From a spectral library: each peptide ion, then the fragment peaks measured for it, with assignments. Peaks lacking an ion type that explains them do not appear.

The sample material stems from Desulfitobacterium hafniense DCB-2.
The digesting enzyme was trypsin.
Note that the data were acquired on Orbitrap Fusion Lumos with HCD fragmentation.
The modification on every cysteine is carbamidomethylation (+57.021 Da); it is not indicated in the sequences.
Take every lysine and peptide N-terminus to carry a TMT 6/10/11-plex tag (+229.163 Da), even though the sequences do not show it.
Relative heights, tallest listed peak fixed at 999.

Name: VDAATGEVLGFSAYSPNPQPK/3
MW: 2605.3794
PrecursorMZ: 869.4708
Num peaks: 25
120.081 299 Imm-F
136.076 158 Imm-Y
171.113 64 int(LG)
187.072 106 int(DA)
212.104 83 int(PN)
226.120 110 int(PQ)
230.171 632 tag ion
251.103 75 int(YS)
301.245 70 a1
376.278 271 y1
444.267 107 b2
473.331 999 y2
515.307 88 b3
584.360 65 y3-NH3
586.343 154 b4
687.391 154 b5
698.443 329 y4
744.414 169 b6
812.488 154 y5
845.461 161 a7
873.455 834 b7
909.541 152 y6
972.523 493 b8
1085.609 154 b9
1142.632 177 b10
Probability correct: 99%

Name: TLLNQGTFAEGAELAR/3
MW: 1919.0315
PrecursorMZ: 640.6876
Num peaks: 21
101.071 90 Imm-Q
102.055 100 Imm-E
120.081 761 Imm-F
175.120 258 y1
230.171 999 tag ion
246.157 69 y2
258.109 187 int(AEG)
331.220 169 b1
359.242 126 y3
416.310 80 a2
444.304 656 b2
557.389 460 b3
616.344 426 y6
671.432 354 b4
745.387 288 y7
799.491 97 b5
816.425 269 y8
856.513 144 b6
939.550 153 b7-H2O
957.561 80 b7
963.494 173 y9
Probability correct: 99%

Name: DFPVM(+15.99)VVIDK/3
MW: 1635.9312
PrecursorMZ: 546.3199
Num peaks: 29
120.081 40 Imm-F
171.150 51 int(VV-CO)
197.129 13 int(PV)
199.144 19 int(VV)
219.117 98 int(VM(+15.99)-CO)
230.171 285 tag ion
247.112 40 int(VM(+15.99))
344.165 43 int(PVM(+15.99))
345.199 177 b1
346.180 22 int(VM(+15.99)V)
359.250 13 y1-NH3
376.277 674 y1
464.272 107 a2
491.304 545 y2
492.267 828 b2
586.378 13 y3-H2O
589.320 138 b3
604.389 730 y3
660.394 150 a4
688.389 999 b4
703.457 270 y4
771.426 145 b5-CH4SO
802.526 137 y5
835.424 406 b5
870.495 40 b6-CH4SO
885.563 29 y6-CH4SO
906.498 33 a6
934.493 106 b6
1033.562 17 b7
Probability correct: 99%

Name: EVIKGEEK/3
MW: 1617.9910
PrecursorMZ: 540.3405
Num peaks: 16
230.171 999 tag ion
331.219 171 a1
359.215 287 b1
376.277 495 y1
430.288 138 a2
458.284 180 b2
464.819 85 b4++
488.297 96 y2-NH3
493.329 78 b5++
505.321 106 y2
516.313 193 y5-NH3++
557.849 83 b6++
558.355 88 b6++ 13C
571.367 134 b3
622.370 100 b7++
691.385 182 y4
Probability correct: 99%